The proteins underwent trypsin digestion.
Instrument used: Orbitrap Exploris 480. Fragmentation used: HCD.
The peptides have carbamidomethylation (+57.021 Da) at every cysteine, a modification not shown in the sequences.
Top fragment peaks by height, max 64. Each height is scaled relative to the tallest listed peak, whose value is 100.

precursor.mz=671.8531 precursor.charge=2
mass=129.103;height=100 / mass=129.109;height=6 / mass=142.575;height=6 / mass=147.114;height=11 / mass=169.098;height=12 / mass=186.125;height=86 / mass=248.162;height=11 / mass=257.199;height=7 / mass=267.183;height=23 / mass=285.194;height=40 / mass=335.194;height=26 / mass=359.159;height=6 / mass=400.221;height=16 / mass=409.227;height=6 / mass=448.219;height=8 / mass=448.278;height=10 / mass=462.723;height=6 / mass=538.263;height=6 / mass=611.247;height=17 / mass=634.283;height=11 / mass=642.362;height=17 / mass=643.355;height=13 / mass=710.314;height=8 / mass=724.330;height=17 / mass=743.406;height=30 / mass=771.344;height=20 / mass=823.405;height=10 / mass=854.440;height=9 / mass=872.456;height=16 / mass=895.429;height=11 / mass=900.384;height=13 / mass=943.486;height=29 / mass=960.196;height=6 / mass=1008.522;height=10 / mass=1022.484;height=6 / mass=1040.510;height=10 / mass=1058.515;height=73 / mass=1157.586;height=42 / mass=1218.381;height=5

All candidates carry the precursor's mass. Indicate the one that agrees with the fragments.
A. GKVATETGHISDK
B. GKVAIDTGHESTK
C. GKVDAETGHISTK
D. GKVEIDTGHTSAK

The answer is C, GKVDAETGHISTK.

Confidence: very high
Fragment ions: 147.114 -> y(1); 248.162 -> y(2); 335.194 -> y(3); 448.278 -> y(4); 642.362 -> y(6); 743.406 -> y(7); 872.456 -> y(8); 943.486 -> y(9); 1058.515 -> y(10); 1157.586 -> y(11); 186.125 -> b(2); 285.194 -> b(3); 400.221 -> b(4); 895.429 -> b(9); 448.219 -> b(9)(2+); 1008.522 -> b(10); 129.103 -> y(1)-H2O; 854.440 -> y(8)-H2O; 1040.510 -> y(10)-H2O; 169.098 -> b(2)-NH3; 267.183 -> b(3)-H2O; 257.199 -> a(3); 359.159 -> int(AETG)